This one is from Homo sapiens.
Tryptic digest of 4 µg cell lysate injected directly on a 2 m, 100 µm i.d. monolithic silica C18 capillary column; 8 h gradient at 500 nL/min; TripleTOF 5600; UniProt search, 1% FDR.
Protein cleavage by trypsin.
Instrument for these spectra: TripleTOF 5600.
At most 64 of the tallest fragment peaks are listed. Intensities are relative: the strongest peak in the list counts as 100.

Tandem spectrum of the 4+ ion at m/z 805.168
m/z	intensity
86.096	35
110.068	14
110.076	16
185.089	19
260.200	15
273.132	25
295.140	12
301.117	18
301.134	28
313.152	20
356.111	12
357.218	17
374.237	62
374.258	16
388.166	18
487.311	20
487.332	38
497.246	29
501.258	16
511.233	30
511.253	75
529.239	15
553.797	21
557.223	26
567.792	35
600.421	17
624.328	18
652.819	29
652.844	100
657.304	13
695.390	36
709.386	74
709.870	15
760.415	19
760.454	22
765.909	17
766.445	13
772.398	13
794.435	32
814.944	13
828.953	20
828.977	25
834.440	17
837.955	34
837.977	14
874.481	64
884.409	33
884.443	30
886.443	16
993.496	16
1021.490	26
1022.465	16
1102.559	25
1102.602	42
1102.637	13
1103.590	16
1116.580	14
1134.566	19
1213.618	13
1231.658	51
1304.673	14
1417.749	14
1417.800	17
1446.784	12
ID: HYLDQLNHILGILGSPSQEDLNC(cam)IINLK
Confidence in the match: secure
Modified residues: carbamidomethylation on C23; Molecular formula: C142H229N39O44S; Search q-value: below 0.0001; From protein: Mitogen-activated protein kinase 1 (MAPK1, P28482); Protein positions: 232-259; Organism: Homo sapiens; Precursor neutral mass: 3216.643 Da
What each peak is:
ion	m/z
immonium L/I	86.096
y2	260.200
a2	273.132
internal PSQ-H2O	295.140
b2	301.134
internal PSQ	313.152
y3-NH3	357.218
y3	374.237
internal LNC(cam)	388.166
y4	487.332
b4-H2O	511.233
b8²⁺	511.253
b4	529.239
internal PSQED	557.223
b9²⁺	567.792
y5	600.421
b10²⁺	624.328
b11²⁺	652.844
b5	657.304
b12²⁺	709.386
y6	760.454
y13²⁺	772.398
b14²⁺	794.435
b15-H2O²⁺	828.953
b15²⁺	837.955
y7	874.481
b7	884.443
a8	993.496
b8	1021.490
y9	1102.602
b9-H2O	1116.580
b9	1134.566
y10-H2O	1213.618
y10	1231.658
b11	1304.673
b12	1417.749